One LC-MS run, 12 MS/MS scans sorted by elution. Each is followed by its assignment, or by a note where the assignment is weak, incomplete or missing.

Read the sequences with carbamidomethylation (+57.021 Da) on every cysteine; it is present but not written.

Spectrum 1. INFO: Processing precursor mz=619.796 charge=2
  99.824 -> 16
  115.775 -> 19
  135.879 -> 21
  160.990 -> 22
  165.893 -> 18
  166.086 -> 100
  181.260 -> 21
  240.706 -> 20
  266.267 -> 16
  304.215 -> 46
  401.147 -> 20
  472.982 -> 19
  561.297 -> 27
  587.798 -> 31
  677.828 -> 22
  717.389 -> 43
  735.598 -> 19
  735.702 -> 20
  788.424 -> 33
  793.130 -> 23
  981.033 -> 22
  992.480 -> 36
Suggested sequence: VM(ox)GM(ox)AGVLDSAR (prob. 0.90)
Assigned peaks:
561.297 y5
587.798 precursor-64^2
717.389 y7
788.424 y8
992.480 y10

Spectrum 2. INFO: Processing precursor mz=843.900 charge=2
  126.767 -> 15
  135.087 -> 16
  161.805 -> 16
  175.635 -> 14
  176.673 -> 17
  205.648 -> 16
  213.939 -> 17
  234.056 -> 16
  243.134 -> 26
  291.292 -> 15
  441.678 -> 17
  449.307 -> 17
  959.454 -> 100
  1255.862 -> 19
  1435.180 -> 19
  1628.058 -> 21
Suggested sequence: IEQEDINPSQAEASR (prob. 0.60)
Assigned peaks:
243.134 b2
959.454 y9

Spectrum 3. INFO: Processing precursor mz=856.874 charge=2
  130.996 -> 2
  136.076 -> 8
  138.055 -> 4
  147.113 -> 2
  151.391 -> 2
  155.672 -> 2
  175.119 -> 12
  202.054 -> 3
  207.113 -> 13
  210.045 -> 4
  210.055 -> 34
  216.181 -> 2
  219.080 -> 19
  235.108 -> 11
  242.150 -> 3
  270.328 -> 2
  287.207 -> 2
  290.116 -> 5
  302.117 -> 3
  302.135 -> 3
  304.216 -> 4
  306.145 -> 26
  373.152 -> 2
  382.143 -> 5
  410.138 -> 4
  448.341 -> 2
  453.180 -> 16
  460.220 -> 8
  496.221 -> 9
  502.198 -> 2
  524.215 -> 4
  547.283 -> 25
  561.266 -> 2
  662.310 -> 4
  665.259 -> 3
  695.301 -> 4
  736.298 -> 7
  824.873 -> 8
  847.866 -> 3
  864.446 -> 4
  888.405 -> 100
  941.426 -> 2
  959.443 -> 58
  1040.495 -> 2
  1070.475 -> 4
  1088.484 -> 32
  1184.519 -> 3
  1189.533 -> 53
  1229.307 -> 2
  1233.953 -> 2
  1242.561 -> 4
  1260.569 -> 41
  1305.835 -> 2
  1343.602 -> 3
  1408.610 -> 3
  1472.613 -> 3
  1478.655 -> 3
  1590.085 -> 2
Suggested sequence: AYAM(ox)ATEAPEDGSLDR (prob. 0.99)
Assigned peaks:
136.076 immonium Y
175.119 y1
207.113 a2
219.080 int. AM(ox)
235.108 b2
290.116 int. AM(ox)A
302.135 int. ATE
306.145 b3
382.143 int. YAM(ox)
453.180 b4
460.220 b5-64
496.221 a5
524.215 b5
547.283 y5
561.266 b6-64
662.310 y6
695.301 y13-18^2
736.298 b7-18
824.873 precursor-64^2
847.866 precursor-18^2
888.405 y8
941.426 y9-18
959.443 y9
1070.475 y10-18
1088.484 y10
1189.533 y11
1242.561 y12-18
1260.569 y12
1343.602 y13-64
1478.655 y14

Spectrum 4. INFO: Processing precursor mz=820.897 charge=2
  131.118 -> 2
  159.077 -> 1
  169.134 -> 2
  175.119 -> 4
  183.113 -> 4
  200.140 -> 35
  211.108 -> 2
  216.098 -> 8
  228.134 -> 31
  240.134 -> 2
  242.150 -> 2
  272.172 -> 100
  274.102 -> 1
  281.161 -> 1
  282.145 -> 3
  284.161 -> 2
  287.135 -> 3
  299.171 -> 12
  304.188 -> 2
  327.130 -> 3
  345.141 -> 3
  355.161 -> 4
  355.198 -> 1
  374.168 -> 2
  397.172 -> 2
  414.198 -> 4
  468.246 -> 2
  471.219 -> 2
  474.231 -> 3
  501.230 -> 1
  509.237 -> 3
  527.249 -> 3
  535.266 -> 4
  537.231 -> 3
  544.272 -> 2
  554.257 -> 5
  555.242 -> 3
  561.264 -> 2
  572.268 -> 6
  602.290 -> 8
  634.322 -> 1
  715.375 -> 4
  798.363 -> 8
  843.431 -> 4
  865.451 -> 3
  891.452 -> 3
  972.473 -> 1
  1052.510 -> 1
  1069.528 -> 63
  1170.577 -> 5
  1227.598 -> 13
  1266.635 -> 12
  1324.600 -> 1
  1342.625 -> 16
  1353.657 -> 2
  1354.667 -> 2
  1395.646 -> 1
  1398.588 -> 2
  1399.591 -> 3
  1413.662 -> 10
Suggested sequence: NLADGTPEQIQSDPR (prob. 0.99)
Assigned peaks:
159.077 int. GT
175.119 y1
200.140 a2
211.108 b2-17
216.098 int. QS
228.134 b2
242.150 int. QI
272.172 y2
274.102 int. DGT
281.161 b3-18
282.145 b3-17
299.171 b3
345.141 int. ADGT
355.161 int. PEQ
397.172 b4-17
414.198 b4
468.246 int. PEQI
471.219 b5
474.231 y4
535.266 y9^2
544.272 a6
554.257 b6-18
555.242 b6-17
572.268 b6
602.290 y5
715.375 y6
798.363 b8
843.431 y7
972.473 y8
1052.510 y9-17
1069.528 y9
1170.577 y10
1227.598 y11
1342.625 y12
1395.646 y13-18
1413.662 y13

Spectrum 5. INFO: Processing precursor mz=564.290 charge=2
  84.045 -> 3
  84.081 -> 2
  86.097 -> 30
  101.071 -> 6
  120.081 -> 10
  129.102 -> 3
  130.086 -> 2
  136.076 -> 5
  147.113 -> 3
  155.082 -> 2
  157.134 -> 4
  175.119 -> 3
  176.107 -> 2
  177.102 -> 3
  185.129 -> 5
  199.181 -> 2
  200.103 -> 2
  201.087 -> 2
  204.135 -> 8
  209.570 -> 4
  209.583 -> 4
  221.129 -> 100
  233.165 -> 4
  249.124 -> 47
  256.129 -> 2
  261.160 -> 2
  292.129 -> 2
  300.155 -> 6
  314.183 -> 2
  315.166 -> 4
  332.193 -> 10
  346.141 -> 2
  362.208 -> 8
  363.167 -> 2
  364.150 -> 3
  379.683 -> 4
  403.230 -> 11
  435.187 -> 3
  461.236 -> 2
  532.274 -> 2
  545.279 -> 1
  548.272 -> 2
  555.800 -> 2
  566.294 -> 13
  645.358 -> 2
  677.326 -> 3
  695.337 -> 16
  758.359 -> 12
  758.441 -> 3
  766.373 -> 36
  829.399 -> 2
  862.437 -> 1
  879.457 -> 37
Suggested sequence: TFLAEYAQGK (prob. 0.99)
Assigned peaks:
84.045 immonium E-18
84.081 immonium K-17
86.097 immonium L/I
101.071 immonium Q
120.081 immonium F
129.102 y1-18
130.086 y1-17
136.076 immonium Y
147.113 y1
157.134 int. LA-28
185.129 int. LA
200.103 int. AQ
201.087 int. AE
204.135 y2
221.129 a2
233.165 int. FL-28
249.124 b2
261.160 int. FL
314.183 y3-18
315.166 y3-17
332.193 y3
346.141 int. AEY-18
362.208 b3
363.167 int. YAQ
364.150 int. AEY
403.230 y4
435.187 int. AEYA
566.294 y5
677.326 y6-18
695.337 y6
766.373 y7
862.437 y8-17
879.457 y8

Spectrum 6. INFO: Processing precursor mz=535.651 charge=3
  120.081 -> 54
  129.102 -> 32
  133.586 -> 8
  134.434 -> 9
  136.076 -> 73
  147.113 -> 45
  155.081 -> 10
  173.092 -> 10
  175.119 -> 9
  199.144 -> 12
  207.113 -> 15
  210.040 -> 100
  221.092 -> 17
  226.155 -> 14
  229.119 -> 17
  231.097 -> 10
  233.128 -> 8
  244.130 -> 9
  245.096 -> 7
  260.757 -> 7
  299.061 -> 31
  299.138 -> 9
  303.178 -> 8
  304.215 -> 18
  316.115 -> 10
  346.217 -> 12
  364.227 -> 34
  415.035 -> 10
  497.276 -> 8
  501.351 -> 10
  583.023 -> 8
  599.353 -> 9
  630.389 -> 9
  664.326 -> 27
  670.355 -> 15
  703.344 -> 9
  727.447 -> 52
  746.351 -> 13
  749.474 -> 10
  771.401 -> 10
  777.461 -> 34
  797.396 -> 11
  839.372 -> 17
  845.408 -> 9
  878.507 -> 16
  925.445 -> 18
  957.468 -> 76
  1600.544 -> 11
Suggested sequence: (pyro)-QIVRPSITPEVVRK (prob. 0.90)
Assigned peaks:
129.102 y1-18
147.113 y1
207.113 b2-18
364.227 y6^2
501.351 y4
630.389 y5
727.447 y6
777.461 b7
878.507 b8

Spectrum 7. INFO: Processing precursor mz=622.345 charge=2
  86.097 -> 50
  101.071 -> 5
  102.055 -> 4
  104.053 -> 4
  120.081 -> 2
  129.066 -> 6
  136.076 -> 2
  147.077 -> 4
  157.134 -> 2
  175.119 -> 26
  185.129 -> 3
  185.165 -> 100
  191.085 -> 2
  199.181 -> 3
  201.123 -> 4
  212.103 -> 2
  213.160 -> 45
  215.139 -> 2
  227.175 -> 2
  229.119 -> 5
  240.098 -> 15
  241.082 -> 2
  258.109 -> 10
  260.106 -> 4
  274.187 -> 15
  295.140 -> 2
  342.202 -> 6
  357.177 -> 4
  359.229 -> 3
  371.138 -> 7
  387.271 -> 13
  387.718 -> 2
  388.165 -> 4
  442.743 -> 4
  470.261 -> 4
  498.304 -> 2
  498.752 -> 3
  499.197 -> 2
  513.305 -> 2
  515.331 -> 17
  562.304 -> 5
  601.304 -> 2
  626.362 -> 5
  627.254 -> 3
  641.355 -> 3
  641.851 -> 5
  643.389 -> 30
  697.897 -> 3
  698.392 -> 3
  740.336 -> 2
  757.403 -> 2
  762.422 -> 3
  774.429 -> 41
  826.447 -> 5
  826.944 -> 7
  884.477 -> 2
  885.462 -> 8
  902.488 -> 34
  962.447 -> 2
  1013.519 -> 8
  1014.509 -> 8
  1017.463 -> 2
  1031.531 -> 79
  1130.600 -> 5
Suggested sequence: LVEQMQQLVR (prob. 0.99)
Assigned peaks:
86.097 immonium L/I
101.071 immonium Q
102.055 immonium E
104.053 immonium M
175.119 y1
185.165 a2
201.123 int. VE-28
213.160 b2
229.119 int. VE
240.098 int. EQ-18
258.109 int. EQ
260.106 int. QM
274.187 y2
342.202 b3
357.177 int. VEQ
387.271 y3
387.718 y6^2
388.165 int. QMQ
470.261 b4
498.304 y4-17
515.331 y4
601.304 b5
626.362 y5-17
643.389 y5
757.403 y6-17
774.429 y6
885.462 y7-17
902.488 y7
1013.519 y8-18
1014.509 y8-17
1031.531 y8
1130.600 y9

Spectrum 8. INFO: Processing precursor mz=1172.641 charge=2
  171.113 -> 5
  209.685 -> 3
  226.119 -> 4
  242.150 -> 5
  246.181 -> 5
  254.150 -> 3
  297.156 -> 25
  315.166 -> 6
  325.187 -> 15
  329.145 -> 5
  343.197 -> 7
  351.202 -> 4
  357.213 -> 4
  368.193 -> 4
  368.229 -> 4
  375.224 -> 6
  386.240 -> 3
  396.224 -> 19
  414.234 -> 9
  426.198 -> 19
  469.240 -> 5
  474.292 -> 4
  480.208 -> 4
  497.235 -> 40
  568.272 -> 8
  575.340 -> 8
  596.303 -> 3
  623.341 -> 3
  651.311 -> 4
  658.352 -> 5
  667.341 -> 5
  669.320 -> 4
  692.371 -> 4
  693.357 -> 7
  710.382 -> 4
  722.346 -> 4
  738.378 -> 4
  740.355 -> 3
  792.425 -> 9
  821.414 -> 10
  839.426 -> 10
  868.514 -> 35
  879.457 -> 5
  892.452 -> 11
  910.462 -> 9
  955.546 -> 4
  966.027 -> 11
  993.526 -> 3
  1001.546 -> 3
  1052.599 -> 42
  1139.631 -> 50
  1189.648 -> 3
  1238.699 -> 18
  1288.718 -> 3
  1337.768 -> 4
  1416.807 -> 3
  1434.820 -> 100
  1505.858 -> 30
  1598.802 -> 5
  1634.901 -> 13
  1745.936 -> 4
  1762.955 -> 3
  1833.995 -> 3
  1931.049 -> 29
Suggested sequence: AVATAPAQEAPVVSPSPPVTVEVK (prob. 0.99)
Assigned peaks:
171.113 b2
242.150 b3
246.181 y2
297.156 int. PAQ
325.187 b4-18
329.145 int. AQE
343.197 b4
357.213 y3-18
368.193 int. APAQ
375.224 y3
386.240 a5
396.224 b5-18
414.234 b5
426.198 int. PAQE
474.292 y4
497.235 int. PAQEA
575.340 y5
623.341 int. PPVTVE
692.371 b8-18
693.357 b8-17
710.382 b8
821.414 b9-18
839.426 b9
868.514 y8
892.452 b10-18
910.462 b10
955.546 y9
966.027 y19^2
1001.546 y20^2
1052.599 y10
1139.631 y11
1238.699 y12
1337.768 y13
1416.807 y14-18
1434.820 y14
1505.858 y15
1634.901 y16
1745.936 y17-17
1762.955 y17
1833.995 y18
1931.049 y19

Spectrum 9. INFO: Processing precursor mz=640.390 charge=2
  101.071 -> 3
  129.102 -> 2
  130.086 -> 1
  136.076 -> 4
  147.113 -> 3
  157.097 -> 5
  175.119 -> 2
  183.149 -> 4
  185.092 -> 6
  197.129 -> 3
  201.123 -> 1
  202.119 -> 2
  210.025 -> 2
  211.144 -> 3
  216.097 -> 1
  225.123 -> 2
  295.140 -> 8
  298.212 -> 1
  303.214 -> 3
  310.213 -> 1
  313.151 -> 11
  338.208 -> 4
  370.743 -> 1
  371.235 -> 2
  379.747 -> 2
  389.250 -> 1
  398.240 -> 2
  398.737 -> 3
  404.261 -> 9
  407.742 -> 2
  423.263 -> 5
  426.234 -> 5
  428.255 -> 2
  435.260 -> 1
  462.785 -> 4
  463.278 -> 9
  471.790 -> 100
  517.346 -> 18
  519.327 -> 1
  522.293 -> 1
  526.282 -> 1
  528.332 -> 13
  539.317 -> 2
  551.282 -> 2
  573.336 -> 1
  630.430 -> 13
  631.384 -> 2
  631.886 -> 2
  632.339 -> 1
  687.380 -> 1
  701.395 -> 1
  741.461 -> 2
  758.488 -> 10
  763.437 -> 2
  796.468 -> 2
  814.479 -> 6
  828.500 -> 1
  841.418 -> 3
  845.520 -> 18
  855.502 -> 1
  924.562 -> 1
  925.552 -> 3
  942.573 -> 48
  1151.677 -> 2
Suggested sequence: (pyro)-QILPSQILTRK (prob. 0.99)
Assigned peaks:
101.071 immonium Q
129.102 y1-18
130.086 y1-17
147.113 y1
157.097 int. PS-28
183.149 int. LP-28
185.092 int. PS
197.129 a2
211.144 int. LP
216.097 int. SQ
225.123 b2
295.140 int. PSQ-18
303.214 y2
310.213 a3
313.151 int. PSQ
338.208 b3
370.743 y6-18^2
371.235 y6-17^2
379.747 y6^2
404.261 y3
423.263 y7^2
426.234 int. LPSQ
435.260 b4
462.785 y8-18^2
463.278 y8-17^2
471.790 y8^2
517.346 y4
519.327 y9-18^2
522.293 b5
528.332 y9^2
539.317 int. PSQIL
630.430 y5
631.384 precursor-18^2
631.886 precursor-18^2 iso1
632.339 b6-18
741.461 y6-17
758.488 y6
763.437 b7
828.500 y7-17
845.520 y7
924.562 y8-18
925.552 y8-17
942.573 y8

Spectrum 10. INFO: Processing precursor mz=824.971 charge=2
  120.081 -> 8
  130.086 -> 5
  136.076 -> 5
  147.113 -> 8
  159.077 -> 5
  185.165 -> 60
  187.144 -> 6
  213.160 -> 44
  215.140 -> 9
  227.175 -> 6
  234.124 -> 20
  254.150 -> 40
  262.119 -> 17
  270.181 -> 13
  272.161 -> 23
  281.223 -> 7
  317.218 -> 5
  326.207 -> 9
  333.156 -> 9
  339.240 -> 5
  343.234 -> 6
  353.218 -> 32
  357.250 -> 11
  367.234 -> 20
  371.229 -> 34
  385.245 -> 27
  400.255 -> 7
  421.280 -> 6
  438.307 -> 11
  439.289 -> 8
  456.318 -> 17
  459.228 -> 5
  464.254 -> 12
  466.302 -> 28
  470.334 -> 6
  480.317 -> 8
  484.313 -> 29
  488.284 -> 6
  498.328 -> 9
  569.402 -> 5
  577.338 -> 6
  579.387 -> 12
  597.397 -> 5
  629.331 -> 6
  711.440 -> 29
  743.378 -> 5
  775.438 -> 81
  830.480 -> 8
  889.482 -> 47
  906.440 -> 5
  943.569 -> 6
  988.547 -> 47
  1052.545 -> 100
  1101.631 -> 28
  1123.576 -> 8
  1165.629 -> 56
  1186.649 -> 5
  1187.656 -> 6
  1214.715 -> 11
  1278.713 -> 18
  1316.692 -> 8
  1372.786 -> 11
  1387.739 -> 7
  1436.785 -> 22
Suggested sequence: VLGTLIYNPTLM(ox)AVK (prob. 0.99)
Assigned peaks:
130.086 y1-17
136.076 immonium Y
147.113 y1
159.077 int. GT
185.165 a2
187.144 int. TL-28
213.160 b2
215.140 int. TL
227.175 int. LI
254.150 int. LGT-18
270.181 b3
272.161 int. LGT
317.218 y3
343.234 a4
353.218 b4-18
371.229 b4
385.245 int. LGTL
400.255 y4-64
456.318 a5
459.228 int. PTLM(ox)
464.254 y4
466.302 b5-18
484.313 b5
569.402 a6
577.338 y5
579.387 b6-18
597.397 b6
629.331 int. PTLM(ox)AV
711.440 y7-64
775.438 y7
889.482 y8
988.547 y9-64
1052.545 y9
1101.631 y10-64
1165.629 y10
1214.715 y11-64
1278.713 y11
1372.786 y13-64
1436.785 y13

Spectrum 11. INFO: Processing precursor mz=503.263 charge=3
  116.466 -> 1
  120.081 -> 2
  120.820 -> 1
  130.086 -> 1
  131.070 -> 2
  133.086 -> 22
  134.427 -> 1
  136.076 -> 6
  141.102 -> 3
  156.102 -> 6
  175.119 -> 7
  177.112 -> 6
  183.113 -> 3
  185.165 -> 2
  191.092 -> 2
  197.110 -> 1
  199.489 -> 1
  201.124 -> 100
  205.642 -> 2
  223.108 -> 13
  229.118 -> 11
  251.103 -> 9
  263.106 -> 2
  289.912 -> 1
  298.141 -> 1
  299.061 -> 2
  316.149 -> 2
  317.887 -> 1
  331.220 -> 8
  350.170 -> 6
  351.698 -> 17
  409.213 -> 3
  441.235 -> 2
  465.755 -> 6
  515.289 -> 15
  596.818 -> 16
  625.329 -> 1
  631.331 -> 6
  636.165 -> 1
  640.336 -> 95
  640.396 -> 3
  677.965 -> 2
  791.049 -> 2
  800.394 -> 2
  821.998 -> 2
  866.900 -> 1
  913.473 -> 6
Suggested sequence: DISYVIDELERR (prob. 0.99)
Assigned peaks:
136.076 immonium Y
175.119 y1
201.124 a2
223.108 int. SY-28
229.118 b2
251.103 int. SY
298.141 b3-18
316.149 b3
331.220 y2
350.170 int. SYV
351.698 y5^2
409.213 y6^2
465.755 y7^2
515.289 y8^2
596.818 y9^2
631.331 y10-18^2
640.336 y10^2
800.394 y6-17
913.473 y7-17

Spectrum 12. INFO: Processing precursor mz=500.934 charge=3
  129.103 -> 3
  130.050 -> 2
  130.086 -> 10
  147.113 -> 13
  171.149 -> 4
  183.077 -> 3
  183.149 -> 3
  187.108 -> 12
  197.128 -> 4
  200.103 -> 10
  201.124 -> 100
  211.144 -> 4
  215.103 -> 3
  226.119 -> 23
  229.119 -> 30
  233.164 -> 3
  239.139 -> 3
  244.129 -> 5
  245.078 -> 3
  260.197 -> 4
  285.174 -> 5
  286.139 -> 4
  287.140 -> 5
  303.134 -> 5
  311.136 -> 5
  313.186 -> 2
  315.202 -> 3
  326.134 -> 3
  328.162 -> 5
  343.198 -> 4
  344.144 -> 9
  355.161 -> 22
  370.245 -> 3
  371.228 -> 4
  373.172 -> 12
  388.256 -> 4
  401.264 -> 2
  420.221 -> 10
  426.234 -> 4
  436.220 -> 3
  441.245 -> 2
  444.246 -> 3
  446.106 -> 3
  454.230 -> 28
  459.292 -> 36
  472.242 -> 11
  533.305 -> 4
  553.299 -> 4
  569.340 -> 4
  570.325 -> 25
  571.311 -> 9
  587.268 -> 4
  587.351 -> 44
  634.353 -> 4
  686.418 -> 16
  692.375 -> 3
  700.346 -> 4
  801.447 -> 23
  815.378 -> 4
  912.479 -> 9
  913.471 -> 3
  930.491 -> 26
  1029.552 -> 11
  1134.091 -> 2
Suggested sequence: DLGSVVEDVQAQIK (prob. 0.99)
Assigned peaks:
129.103 y1-18
130.086 y1-17
147.113 y1
187.108 int. SV
200.103 int. QA
201.124 a2
215.103 int. DV
226.119 int. GSV-18
229.119 b2
244.129 int. GSV
245.078 int. ED
260.197 y2
286.139 b3
313.186 int. AQI
326.134 int. VED-18
328.162 int. QAQ
343.198 int. GSVV
344.144 int. VED
355.161 b4-18
370.245 y3-18
371.228 y3-17
373.172 b4
388.256 y3
441.245 int. QAQI
444.246 a5
454.230 b5-18
459.292 y4
472.242 b5
553.299 b6-18
570.325 y5-17
571.311 b6
587.351 y5
686.418 y6
700.346 b7
801.447 y7
815.378 b8
912.479 y8-18
913.471 y8-17
930.491 y8
1029.552 y9

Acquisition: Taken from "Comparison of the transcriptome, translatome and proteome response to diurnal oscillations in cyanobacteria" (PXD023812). The material is from Synechocystis sp. PCC 6803 substr. GT-I. Experimental condition: strain: PCC 6803 substrain GT-I; material: cells; medium: BG-11; setting: turbidostat photobioreactor, artificial day-night light regime, 7% CO2. Proteolysis was carried out with trypsin. Instrument and fragmentation method: Q Exactive HF, HCD.